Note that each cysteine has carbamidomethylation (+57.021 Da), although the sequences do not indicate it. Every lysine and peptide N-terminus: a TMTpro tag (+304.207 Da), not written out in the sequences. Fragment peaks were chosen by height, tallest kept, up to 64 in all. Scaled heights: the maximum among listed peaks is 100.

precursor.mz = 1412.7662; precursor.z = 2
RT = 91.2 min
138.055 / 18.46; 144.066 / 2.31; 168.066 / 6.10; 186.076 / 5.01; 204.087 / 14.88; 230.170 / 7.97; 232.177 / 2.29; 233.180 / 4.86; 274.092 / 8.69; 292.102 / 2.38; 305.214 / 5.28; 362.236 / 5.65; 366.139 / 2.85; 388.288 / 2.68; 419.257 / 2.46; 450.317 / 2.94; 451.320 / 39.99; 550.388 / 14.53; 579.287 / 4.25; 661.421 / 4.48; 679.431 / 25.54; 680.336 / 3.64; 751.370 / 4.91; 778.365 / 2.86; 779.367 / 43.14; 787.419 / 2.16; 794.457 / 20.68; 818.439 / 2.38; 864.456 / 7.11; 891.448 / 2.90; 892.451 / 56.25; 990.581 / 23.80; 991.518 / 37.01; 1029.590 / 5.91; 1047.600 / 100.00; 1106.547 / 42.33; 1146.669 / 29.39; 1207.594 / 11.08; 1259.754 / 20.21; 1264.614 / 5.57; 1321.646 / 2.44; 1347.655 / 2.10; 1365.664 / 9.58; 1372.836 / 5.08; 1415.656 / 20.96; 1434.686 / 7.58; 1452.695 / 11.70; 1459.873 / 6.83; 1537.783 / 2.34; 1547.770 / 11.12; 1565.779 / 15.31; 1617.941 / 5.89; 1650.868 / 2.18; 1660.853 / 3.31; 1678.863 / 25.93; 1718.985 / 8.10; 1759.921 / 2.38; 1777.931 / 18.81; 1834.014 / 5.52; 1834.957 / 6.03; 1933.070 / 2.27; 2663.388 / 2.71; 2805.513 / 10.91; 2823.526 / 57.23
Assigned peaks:
- 451.320: y1 +K
- 550.388: y2 +V
- 679.431: y3 +E
- 794.457: y4 +D
- 990.581: y6 +PV
- 1047.600: y7 +G
- 1146.669: y8 +V
- 1259.754: y9 +L
- 1372.836: y10 +L
- 1459.873: y11 +S
- 1617.941: y13 +GT
- 1718.985: y14 +T
- 1834.014: y15 +D
- 1933.070: y16 +V
- 362.236: b1 +G
- 419.257: b2 +G
- 579.287: b3 +C
- 779.367: b5 +EA
- 892.451: b6 +I
- 991.518: b7 +V
- 1106.547: b8 +D
- 1207.594: b9 +T
- 1264.614: b10 +G
- 1365.664: b11 +T
- 1452.695: b12 +S
- 1565.779: b13 +L
- 1678.863: b14 +L
- 1777.931: b15 +V
- 1834.957: b16 +G
- 661.421: y3-18
- 1029.590: y7-18
- 1347.655: b11-18
- 1434.686: b12-18
- 1547.770: b13-18
- 1660.853: b14-18
- 1759.921: b15-18
- 751.370: a5
- 864.456: a6
- 1537.783: a13
- 1650.868: a14
- 305.214: tag ion
Sequences that fit:
1. GGCEAIVDTGTSLLVGPVDEVK, secure, 99%
Modifications: only the fixed ones
Precursor error: -0.2 ppm
Intensity explained: 78%
Bond coverage: 19 of 21
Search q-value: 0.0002
Protein: Cathepsin D (Ctsd, P24268)
Protein's organism: Rattus norvegicus
Observed mass: 2823.518 Da
Residues whose order the peaks leave open: E4-A5, P17-V18

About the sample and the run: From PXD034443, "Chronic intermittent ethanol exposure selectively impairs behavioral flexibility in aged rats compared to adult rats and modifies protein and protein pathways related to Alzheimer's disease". Sample origin: Rattus norvegicus. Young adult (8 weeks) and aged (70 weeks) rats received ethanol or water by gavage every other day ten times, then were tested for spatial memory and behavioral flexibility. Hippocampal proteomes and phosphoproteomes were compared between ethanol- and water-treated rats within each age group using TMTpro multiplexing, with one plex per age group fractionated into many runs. Recorded for this sample: material: hippocampus; time: young adult (8 weeks old at start); tmt mix: ethanol gavage and water gavage rats; fraction: 21. The peptides come from proteins digested with trypsin. Spectrometer: Q Exactive HF.